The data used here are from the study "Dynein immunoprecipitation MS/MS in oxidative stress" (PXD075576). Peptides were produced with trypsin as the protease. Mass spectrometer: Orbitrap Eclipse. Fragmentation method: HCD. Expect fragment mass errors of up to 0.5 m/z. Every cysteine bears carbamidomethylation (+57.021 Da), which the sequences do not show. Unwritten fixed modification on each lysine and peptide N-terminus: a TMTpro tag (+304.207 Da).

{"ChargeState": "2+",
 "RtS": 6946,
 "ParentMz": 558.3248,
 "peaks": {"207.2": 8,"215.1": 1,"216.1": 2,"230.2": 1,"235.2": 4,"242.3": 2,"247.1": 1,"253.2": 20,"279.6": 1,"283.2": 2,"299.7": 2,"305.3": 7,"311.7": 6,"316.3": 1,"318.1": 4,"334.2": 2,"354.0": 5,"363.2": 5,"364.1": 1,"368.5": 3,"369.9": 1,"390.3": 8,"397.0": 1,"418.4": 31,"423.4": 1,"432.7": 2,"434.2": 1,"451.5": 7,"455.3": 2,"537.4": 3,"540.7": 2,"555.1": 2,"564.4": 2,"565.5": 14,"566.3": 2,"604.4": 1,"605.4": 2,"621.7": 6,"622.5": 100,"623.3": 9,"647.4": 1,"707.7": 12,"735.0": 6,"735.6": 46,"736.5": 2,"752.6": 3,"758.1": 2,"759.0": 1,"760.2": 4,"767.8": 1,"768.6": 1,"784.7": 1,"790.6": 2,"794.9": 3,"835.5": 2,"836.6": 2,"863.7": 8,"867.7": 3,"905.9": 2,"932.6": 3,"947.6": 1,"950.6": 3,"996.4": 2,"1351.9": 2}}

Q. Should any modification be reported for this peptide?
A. No, none.

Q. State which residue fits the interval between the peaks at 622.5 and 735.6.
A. The observed gap, 113.1, agrees with the residue mass of leucine or isoleucine (L/I), 113.1.

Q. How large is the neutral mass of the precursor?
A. 1114.635 Da, obtained as 2 × (m/z − 1.00728).

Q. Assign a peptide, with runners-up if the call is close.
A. IFGIQSF - 99%

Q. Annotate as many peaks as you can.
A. y2-H2O (235.2); y2 (253.2); y3-H2O (363.2); y3-H2O 13C (364.1); a1 (390.3); b1 (418.4); a2 (537.4); b2 (565.5); b2 13C (566.3); b3 (622.5); a4 (707.7); b4 (735.6); b4 13C (736.5); b5 (863.7); b6-H2O (932.6); b6 (950.6)